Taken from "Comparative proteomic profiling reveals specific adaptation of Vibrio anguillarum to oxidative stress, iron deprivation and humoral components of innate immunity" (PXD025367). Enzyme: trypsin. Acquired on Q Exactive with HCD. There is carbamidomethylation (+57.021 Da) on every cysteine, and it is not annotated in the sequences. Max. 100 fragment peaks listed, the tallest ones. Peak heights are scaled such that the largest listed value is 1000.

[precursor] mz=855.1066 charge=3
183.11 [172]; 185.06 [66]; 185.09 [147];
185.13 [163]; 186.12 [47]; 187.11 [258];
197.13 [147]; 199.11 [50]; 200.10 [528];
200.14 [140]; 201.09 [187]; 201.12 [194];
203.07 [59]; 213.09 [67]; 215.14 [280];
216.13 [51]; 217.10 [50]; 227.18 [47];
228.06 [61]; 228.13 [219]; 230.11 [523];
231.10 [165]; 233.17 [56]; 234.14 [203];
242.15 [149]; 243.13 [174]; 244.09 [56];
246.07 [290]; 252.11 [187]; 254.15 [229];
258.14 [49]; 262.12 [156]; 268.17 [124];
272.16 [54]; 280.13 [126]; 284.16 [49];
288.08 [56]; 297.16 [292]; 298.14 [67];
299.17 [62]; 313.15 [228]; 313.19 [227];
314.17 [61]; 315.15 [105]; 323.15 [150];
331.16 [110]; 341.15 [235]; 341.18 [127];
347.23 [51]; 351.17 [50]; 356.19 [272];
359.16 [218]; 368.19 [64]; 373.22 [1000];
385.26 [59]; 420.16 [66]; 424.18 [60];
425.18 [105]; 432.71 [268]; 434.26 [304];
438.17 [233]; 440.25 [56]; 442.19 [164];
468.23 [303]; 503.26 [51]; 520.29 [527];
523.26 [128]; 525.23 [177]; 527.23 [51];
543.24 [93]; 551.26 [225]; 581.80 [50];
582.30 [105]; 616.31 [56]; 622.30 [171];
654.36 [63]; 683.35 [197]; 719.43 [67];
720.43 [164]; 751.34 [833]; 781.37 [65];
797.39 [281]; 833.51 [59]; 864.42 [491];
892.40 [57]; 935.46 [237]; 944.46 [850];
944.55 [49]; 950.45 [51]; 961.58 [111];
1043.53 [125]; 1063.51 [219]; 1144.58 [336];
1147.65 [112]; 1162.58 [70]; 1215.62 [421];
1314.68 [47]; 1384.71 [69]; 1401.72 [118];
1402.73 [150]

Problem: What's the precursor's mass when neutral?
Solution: The calculation (m/z − 1.00728) × 3 returns 2562.298 Da.

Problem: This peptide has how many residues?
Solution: Its length is 24 residues.

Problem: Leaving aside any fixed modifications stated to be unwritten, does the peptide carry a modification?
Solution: None to report.

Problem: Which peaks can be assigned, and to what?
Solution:
ion	m/z
y3	373.22
y4	520.29
y5	683.35
y6	797.39
y7	944.46
y8	1043.53
y9	1144.58
y10	1215.62
y11	1314.68
y12	1401.72
b3	252.11
b4	323.15
b5	438.17
b6	551.26
b7	622.30
b8	751.34
b9	864.42
b9(2+)	432.71
b10	935.46
b10(2+)	468.23
b11	1063.51
b12	1162.58
b12(2+)	581.80
y3-NH3	356.19
y4-NH3	503.26
b5-H2O	420.16
b11-H2O(2+)	523.26
b13-H2O(2+)	616.31
int(TV-H2O)	183.11
int(IA)	185.13
int(VS)	187.11
int(PT)	199.11
int(AQ)	200.10
int(QV-CO)	200.14
int(AE)	201.09
int(TV)	201.12
int(EI-CO)	215.14
int(QV)	228.13
int(EI)	243.13
int(VAT-H2O)	254.15
int(SVA)	258.14
int(FN)	262.12
int(VAT)	272.16
int(AQV)	299.17
int(IAQ)	313.19
int(IAE)	314.17
int(FNY)	425.18
y12 M+1	1402.73

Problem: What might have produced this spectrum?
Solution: GGHADIAEIAQVSVATVFNYFPTR [firm, 99%]

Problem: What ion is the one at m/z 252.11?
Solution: m/z 252.11 is assigned as b3, that is, the first 3 residues (GGH), charge 1+.